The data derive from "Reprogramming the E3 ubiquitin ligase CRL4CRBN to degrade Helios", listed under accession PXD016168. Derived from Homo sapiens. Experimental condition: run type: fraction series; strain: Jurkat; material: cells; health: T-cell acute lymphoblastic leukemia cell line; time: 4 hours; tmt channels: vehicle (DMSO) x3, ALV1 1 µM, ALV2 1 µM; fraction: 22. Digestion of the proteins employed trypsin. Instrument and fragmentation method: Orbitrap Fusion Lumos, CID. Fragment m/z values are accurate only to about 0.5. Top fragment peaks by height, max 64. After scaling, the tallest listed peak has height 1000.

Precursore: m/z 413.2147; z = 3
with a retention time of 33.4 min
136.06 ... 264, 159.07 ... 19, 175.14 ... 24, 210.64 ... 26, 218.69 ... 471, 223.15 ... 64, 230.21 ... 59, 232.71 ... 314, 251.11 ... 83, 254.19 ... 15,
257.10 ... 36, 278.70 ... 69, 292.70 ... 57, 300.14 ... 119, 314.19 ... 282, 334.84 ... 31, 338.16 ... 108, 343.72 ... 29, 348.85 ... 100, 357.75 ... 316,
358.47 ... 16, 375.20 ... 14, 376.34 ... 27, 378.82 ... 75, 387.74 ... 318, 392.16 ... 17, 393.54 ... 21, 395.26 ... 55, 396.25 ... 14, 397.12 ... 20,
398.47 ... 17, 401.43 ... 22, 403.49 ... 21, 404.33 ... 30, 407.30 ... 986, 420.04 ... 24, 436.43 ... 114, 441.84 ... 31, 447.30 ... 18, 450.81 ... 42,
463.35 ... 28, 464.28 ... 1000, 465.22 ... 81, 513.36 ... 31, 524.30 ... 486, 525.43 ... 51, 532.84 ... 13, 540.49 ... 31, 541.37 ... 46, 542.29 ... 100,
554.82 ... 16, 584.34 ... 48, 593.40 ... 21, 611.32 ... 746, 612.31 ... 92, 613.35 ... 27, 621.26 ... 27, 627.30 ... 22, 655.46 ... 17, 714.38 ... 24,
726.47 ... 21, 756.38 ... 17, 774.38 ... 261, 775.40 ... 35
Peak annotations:
y1 175.14
y2 338.16
y3 524.30
y4 611.32
y5 774.38
y5++ 387.74
b2 464.28
b2++ 232.71
b3 627.30
b3++ 314.19
b4 714.38
b4++ 357.75
b5++ 450.81
b4-H2O++ 348.85
a2 436.43
parent-H2O+++ 407.30
immonium Y 136.06
immonium W 159.07
b2 isotope 465.22
y3 isotope 525.43
y4 isotope 612.31
y5 isotope 775.40
Sequence: (tmt)-PHYSWYR [0.95]
Error: -1.6 ppm
Intensity explained: 75%
Backbone bonds with an ion: 5 of 6
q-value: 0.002
Measured neutral mass: 1236.622 Da
Residues the ladder does not order: P1-H2